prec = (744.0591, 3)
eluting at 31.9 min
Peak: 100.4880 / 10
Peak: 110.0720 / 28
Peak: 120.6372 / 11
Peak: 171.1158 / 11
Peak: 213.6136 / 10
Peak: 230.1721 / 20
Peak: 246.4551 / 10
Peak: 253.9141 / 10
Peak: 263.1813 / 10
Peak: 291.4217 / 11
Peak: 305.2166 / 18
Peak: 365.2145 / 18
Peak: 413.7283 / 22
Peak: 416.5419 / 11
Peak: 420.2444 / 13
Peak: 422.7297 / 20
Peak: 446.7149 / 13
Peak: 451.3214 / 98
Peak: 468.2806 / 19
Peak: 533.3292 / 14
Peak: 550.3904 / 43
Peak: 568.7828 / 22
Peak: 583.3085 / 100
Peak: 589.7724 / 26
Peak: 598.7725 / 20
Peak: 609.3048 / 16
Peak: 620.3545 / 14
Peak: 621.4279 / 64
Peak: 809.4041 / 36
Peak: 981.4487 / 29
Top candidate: [TMTpro]-YDPEGDNTGEQVAVK[TMTpro] (prob. 99%)
Modified residues: a TMTpro tag on the N-terminus and a TMTpro tag on K15; Chemical formula: C84[13C]14H154N20[15N]4O34; Calculated mass: 2229.1410 Da; Precursor error: +6.5 ppm; Matched intensity: 54%; Backbone bonds with an ion: 7 of 14; From protein: Tyrosine-protein kinase JAK1 (Jak1, P52332); Organism: Mus musculus; Precursor neutral mass: 2229.155 Da; Residues whose order the peaks leave open: P3-E4, G5-D6, N7-V12
Peaks accounted for: b2 at 583.31; y1 at 451.32; y3 at 621.43; y2 at 550.39; b4 at 809.40; b6 at 981.45; b1 at 468.28; tag ion at 305.22

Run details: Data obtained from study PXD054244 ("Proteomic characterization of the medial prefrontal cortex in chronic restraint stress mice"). This one is from Mus musculus. Recorded for this sample: material: medial prefrontal cortex. Digest: trypsin. Mass spectrometer used: Orbitrap Fusion Lumos.